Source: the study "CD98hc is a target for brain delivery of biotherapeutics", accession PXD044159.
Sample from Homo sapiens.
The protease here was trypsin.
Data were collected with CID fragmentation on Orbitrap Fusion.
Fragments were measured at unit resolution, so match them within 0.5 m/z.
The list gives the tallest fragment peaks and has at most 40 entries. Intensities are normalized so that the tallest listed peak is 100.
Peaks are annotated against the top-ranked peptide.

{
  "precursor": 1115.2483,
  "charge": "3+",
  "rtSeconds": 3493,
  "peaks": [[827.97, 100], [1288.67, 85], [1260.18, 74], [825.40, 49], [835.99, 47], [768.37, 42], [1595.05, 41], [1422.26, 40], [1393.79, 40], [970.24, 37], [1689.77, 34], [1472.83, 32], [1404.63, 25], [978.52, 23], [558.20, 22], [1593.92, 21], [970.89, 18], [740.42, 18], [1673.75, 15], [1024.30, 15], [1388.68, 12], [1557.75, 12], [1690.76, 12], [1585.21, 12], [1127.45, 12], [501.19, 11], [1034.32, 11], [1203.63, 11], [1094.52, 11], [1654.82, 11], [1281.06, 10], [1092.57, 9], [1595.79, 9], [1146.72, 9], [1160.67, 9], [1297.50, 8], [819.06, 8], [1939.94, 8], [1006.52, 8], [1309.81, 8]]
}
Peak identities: none made
Matches: unassigned